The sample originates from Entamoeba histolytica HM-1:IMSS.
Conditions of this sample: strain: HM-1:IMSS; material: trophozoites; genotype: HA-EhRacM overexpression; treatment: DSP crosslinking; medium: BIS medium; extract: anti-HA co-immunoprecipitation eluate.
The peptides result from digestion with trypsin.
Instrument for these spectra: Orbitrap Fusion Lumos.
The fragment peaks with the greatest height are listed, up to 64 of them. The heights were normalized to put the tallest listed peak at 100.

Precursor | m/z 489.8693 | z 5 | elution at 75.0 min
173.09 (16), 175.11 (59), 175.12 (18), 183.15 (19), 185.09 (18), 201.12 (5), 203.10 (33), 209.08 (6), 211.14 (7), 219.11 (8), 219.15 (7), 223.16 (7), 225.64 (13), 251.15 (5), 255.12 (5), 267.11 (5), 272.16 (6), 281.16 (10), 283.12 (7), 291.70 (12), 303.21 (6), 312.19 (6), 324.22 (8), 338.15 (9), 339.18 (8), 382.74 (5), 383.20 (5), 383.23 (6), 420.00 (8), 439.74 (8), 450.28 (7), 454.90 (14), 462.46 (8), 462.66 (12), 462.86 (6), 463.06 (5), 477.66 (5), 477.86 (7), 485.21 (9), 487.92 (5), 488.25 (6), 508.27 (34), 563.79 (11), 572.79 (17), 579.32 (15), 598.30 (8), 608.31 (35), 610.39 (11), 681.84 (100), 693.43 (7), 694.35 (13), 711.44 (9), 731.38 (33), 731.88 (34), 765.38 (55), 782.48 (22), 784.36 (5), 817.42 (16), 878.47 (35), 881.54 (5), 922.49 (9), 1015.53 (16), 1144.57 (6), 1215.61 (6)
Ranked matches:
1. TTTGLKPITAVFAEHIADEFKR | 99%
Calculated monoisotopic mass: 2444.3064 Da
Matched intensity: 81%
Cleavages seen: 15 of 21
Neutral mass: 2444.310 Da
Matched peaks: 173.09 -> internal-TA | 175.11 -> a_2 | 175.12 -> y_1 | 183.15 -> internal-PI-CO | 185.09 -> b_2-H2O | 203.10 -> b_2 | 211.14 -> internal-PI | 219.11 -> internal-FA | 223.16 -> internal-HI-CO | 225.64 -> y_3++ | 251.15 -> internal-HI | 267.11 -> internal-EH | 272.16 -> internal-TGL | 281.16 -> y_4-H2O++ | 303.21 -> y_2 | 312.19 -> internal-PIT | 338.15 -> internal-AEH | 339.18 -> y_8+++ | 383.20 -> y_6++ | 383.23 -> internal-PITA | 439.74 -> y_7++ | 450.28 -> y_3 | 454.90 -> y_11+++ | 485.21 -> internal-FAEH | 487.92 -> y_12+++ | 488.25 -> y_12+++ M+1 | 508.27 -> y_8++ | 563.79 -> y_9-H2O++ | 572.79 -> y_9++ | 579.32 -> y_4 | 608.31 -> y_10++ | 681.84 -> y_11++ | 694.35 -> y_5 | 731.38 -> y_12++ | 731.88 -> y_12++ M+1 | 765.38 -> y_6 | 817.42 -> y_14++ | 878.47 -> y_7 | 922.49 -> y_16++ | 1015.53 -> y_8 | 1144.57 -> y_9 | 1215.61 -> y_10